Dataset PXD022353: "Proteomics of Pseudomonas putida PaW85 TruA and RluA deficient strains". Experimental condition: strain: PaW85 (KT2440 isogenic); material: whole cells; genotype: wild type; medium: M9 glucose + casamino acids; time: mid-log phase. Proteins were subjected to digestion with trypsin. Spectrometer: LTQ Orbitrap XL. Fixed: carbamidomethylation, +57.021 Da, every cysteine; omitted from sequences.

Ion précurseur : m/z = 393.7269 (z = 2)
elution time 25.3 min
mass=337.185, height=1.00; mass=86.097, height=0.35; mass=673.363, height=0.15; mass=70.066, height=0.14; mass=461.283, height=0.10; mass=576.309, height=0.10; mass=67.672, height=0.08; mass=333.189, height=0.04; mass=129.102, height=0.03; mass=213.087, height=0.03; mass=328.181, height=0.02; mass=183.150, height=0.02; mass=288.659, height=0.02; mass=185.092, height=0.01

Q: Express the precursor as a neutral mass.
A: 785.439 Da, i.e. (m/z − 1.00728) × 2.

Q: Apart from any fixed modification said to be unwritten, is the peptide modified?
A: No, there is none to report.

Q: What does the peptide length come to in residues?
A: 7 residues.

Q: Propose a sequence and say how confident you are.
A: IPDKGTR
Confidence: 0.99
Not ruled out: -

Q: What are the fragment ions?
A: y6²⁺ 337.185 | immonium L/I 86.097 | y6 673.363 | immonium P 70.066 | y4 461.283 | y5 576.309 | y3 333.189 | internal-PD 213.087 | y6-H2O²⁺ 328.181 | a2 183.150 | y5²⁺ 288.659 | internal-PD-CO 185.092

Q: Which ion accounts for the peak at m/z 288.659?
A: The peak at m/z 288.659 belongs to y5²⁺, i.e. the last 5 residues (DKGTR), charge 2+.